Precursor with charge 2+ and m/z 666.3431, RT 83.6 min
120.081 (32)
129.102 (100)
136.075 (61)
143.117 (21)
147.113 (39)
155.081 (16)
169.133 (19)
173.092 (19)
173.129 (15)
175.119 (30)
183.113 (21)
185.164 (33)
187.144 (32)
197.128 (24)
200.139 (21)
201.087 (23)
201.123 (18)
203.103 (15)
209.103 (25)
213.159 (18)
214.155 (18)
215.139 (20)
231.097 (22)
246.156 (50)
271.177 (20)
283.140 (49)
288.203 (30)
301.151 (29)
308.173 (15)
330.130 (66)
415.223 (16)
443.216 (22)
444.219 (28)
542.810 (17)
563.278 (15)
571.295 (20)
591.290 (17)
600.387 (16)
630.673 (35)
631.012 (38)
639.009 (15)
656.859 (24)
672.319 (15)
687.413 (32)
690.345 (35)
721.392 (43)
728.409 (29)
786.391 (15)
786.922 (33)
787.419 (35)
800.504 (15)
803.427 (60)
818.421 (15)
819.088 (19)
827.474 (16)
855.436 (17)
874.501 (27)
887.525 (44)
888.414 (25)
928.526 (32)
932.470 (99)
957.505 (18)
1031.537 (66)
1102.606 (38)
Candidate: ATQVELS(+27.99)LTDAR
Confidence: medium, 75%
Close rivals: ATQVELSLT(+27.99)DAR - very low, 15%; another sequence or form - very low, 10%
The peaks do not settle the modification site.
Fragment assignments, taking the likeliest candidate: y(8) (932.47), y(9) (1031.54), y(7) (803.43), y(2) (246.16), b(3)-18 (283.14), y(6) (690.35), y(1) (175.12), b(3) (301.15), y(4)-18 (444.22), y(10)-18^2 (571.30), b(2) (173.09), b(2)-18 (155.08), y(7)-17 (786.39)

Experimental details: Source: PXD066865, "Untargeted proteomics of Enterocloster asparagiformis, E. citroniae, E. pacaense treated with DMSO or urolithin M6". Sample conditions: material: cell lysate; treatment: vehicle (DMSO); time: 4 h. Enzymatic digestion was performed using trypsin. What were the spectra measured on? Orbitrap Fusion.